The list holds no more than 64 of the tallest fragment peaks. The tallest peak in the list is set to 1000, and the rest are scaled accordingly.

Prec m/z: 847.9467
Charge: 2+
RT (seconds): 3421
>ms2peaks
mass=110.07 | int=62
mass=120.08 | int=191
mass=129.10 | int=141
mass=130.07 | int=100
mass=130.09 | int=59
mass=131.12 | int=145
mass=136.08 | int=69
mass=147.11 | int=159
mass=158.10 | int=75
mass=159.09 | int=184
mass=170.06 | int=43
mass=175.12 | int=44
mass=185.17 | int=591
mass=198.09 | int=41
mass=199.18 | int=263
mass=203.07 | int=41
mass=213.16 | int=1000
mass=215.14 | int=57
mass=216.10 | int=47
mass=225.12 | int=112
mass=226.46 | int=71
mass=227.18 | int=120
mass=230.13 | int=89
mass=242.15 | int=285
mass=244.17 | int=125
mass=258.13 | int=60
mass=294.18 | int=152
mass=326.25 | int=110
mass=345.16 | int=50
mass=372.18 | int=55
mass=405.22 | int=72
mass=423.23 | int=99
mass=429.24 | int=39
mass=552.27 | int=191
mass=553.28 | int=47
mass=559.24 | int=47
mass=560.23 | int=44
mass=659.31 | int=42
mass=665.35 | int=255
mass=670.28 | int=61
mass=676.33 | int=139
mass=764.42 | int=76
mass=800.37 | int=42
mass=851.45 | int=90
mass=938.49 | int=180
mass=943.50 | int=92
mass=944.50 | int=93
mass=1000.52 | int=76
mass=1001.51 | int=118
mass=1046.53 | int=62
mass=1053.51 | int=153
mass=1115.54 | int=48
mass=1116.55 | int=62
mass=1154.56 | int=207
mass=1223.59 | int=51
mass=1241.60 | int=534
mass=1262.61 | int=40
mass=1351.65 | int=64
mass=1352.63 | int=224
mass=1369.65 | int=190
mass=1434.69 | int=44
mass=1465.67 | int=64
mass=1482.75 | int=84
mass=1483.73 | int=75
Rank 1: VLIQSTDSSVLEEFK 99%
Mods: none
Error: +0.8 ppm
Intensity explained: 70%
Cleavages seen: 13 of 14
Residues the ladder does not order: V1-L2
Fragment matches:
immonium F 120.08
y1-H2O+ 129.10
y1-NH3+ 130.09
y1+ 147.11
a2+ 185.17
internal QS-H2O 198.09
internal LI-CO 199.18
internal DS 203.07
b2+ 213.16
internal QS 216.10
internal LI 227.18
internal IQ 242.15
y2+ 294.18
b3+ 326.25
internal LEE 372.18
y3-H2O+ 405.22
y3+ 423.23
y4+ 552.27
y5+ 665.35
y12-H2O++ 676.33
y6+ 764.42
y7+ 851.45
y8+ 938.49
y9+ 1053.51
y10+ 1154.56
y11-H2O+ 1223.59
y11+ 1241.60
y12-H2O+ 1351.65
y12-NH3+ 1352.63
y12+ 1369.65

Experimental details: Proteolysis: trypsin. Spectra were acquired by HCD fragmentation.